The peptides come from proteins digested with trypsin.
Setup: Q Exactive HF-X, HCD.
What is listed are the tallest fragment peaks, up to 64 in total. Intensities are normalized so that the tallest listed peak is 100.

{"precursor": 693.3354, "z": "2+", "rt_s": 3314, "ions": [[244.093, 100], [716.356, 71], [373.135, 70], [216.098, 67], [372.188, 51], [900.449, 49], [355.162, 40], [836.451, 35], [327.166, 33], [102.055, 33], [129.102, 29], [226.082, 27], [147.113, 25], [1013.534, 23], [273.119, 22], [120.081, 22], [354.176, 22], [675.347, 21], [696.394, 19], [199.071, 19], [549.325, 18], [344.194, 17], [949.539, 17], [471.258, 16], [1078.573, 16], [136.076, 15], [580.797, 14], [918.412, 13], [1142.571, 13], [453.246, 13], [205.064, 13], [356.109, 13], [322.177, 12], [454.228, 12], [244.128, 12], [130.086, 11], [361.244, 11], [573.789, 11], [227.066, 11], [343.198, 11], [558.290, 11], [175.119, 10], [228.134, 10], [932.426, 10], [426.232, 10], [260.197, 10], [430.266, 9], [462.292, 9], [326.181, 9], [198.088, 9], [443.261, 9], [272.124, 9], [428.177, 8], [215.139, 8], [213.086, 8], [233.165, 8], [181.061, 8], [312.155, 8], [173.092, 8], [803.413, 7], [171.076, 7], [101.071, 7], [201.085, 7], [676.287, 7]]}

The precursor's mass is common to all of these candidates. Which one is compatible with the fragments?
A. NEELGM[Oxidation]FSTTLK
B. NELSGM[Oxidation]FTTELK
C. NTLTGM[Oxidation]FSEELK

The peptide is NEELGM[Oxidation]FSTTLK (A). Matches among the b and y ions: 11 for A, 4 for B and 3 for C.

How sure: 99%
Explained peaks:
244.093 b2
373.135 b3
216.098 a2
900.449 y8
836.451 y8-CH4SO
102.055 Imm-E
129.102 y1-H2O
226.082 b2-H2O
147.113 y1
1013.534 y9
120.081 Imm-F
696.394 y6
549.325 y5
949.539 y9-CH4SO
1078.573 y10-CH4SO
1142.571 y10
356.109 b3-NH3
130.086 y1-NH3
361.244 y3
227.066 b2-NH3
260.197 y2
462.292 y4